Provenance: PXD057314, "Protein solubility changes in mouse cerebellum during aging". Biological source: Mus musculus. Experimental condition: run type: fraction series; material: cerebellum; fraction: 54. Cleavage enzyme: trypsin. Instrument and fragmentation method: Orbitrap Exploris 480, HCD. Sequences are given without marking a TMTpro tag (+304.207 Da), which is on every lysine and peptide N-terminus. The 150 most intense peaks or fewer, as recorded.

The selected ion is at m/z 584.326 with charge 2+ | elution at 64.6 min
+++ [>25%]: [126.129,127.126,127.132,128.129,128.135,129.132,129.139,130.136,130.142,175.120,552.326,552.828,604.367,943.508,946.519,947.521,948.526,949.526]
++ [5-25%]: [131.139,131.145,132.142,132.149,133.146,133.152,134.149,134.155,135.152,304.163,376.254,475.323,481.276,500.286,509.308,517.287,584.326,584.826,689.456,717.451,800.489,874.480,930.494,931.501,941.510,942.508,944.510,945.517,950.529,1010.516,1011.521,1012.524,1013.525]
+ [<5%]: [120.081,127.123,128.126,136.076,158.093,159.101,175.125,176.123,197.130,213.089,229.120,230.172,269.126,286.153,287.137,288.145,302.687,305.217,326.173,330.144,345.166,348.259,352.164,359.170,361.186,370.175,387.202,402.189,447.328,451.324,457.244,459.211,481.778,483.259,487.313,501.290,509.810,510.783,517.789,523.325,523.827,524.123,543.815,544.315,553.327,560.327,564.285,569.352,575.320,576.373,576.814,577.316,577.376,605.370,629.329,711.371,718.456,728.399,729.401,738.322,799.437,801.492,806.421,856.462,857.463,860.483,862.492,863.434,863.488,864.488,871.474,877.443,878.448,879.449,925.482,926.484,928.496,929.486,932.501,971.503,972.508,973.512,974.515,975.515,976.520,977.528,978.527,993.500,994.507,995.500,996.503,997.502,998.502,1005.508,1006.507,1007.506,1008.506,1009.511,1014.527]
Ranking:
#1 AVELM(+15.99)ER, probability 0.99
Formula: C43[13C]7H87N11[15N]2O16S; Theoretical neutral mass: 1166.6290 Da; Intensity explained: 64%; Cleavages seen: 6 of 6; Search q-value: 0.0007; From protein: Cytoskeleton-associated protein 5 (Ckap5, A2AGT5); Residues: 626-632; Species: Mus musculus; Residues whose order the peaks leave open: none
Assigned peaks: parent-CH4SO²⁺ 552.326, tag reporter 126.129, tag reporter 128.135, tag reporter 127.132, tag reporter 127.126, tag reporter 129.139, tag reporter 128.129, tag reporter 129.132, tag reporter 130.136, tag reporter 130.142, parent-CH4SO²⁺ 13C 552.828, y1 175.120, b3 604.367, tag reporter 135.152, tag reporter 133.152, tag reporter 133.146, tag reporter 134.155, parent²⁺ 584.326, tag reporter 131.139, tag reporter 132.142, tag reporter 132.149, tag reporter 134.149, tag reporter 131.145, b4 717.451, parent²⁺ 13C 584.826, y4-CH4SO 500.286, b1 376.254, b2 475.323, y2 304.163, a4 689.456, b5-CH4SO 800.489, a2 447.328, a3 576.373, b3 13C 605.370, y1-NH3 158.093, y6-CH4SO 728.399, b6-H2O 13C2 977.528, b6-H2O 975.515, y2-NH3 287.137, b6-H2O 13C 976.520, y2-H2O 286.153, y4-CH4SO 13C 501.290, y5-CH4SO 629.329, cleaved tag 305.217, y3-CH4SO 387.202, b4 13C 718.456, y4 564.285, a3 13C 577.376, tag reporter 128.126, a1 348.259, b5 864.488, y6-CH4SO 13C 729.401, parent-H2O²⁺ 575.320, y1 13C 176.123, b5-CH4SO 13C 801.492, tag reporter 127.123, parent-CH4SO²⁺ 13C2 553.327